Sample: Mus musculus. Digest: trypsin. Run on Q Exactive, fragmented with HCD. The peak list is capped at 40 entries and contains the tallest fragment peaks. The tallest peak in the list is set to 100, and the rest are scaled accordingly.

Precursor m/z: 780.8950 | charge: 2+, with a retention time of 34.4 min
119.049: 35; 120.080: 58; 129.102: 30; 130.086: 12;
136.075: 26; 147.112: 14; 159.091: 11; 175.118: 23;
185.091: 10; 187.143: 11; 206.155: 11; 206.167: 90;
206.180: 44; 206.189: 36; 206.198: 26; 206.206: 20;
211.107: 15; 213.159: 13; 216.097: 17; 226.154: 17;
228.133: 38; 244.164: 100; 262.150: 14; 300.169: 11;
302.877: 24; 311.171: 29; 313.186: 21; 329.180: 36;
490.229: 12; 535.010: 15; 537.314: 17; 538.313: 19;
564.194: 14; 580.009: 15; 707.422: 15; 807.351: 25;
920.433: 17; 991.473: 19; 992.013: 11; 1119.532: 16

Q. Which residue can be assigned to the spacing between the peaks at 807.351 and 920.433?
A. Observed 113.082, residue mass 113.084, matched to leucine or isoleucine (L/I).

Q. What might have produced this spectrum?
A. INTLQAIWMMDPK [near certain]

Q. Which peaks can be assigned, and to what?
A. 147.112 y1; 244.164 y2; 490.229 y4; 807.351 y6; 920.433 y7; 991.473 y8; 1119.532 y9; 228.133 b2; 329.180 b3; 129.102 y1-H2O; 130.086 y1-NH3; 226.154 y2-H2O; 211.107 b2-NH3; 311.171 b3-H2O; 313.186 internal LQA; 564.194 internal WMMD; 159.091 W immonium